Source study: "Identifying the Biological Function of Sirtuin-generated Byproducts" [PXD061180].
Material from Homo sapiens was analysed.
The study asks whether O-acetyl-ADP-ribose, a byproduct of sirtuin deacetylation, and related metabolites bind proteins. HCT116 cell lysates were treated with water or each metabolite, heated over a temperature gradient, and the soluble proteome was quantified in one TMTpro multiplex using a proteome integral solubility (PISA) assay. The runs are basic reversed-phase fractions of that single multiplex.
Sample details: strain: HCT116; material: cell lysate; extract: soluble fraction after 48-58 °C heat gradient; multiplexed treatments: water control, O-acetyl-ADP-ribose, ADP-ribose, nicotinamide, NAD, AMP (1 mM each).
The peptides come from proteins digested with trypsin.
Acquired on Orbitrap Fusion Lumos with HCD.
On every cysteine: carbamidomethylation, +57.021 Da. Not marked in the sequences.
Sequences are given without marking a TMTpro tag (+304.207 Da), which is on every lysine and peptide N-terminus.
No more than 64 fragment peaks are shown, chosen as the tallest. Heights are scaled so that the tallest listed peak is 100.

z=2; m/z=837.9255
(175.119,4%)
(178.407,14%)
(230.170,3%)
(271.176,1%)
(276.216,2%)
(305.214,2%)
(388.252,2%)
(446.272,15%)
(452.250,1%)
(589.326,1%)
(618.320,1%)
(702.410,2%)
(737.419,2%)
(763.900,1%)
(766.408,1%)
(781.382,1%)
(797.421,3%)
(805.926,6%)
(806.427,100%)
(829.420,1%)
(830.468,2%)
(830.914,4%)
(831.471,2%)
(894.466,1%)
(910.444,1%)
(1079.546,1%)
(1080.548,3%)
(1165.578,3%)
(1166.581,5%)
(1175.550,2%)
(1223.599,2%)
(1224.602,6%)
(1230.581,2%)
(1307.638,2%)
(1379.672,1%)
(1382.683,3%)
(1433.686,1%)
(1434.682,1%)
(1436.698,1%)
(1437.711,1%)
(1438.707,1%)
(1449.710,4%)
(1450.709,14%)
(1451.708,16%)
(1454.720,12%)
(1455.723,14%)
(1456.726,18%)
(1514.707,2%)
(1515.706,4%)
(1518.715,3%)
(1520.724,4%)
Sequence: M[+15.9949]GSGIQYGDASLR (strong)
Elemental formula: C64[13C]7H116N18[15N]2O24S; Cleavages seen: 8 of 12; Protein match: Ras-related protein Rab-4B (RAB4B, P61018); Organism: Homo sapiens; Residues the ladder does not order: G4-I5, G8-D9, A10-L12
Assignments: 446.272 [y4+], 805.926 [prec-CH4SO++], 1166.581 [y11+], 175.119 [y1+], 1165.578 [b9-CH4SO+], 305.214 [whole tag], 1223.599 [y12+], 831.471 [b6-CH4SO+ isotope], 830.468 [b6-CH4SO+], 702.410 [b5-CH4SO+], 1079.546 [y10+], 271.176 [y2-NH3+], 894.466 [b6+], 618.320 [y6+], 781.382 [y7+], 452.250 [b1+], 589.326 [b4-CH4SO+], 766.408 [b5+]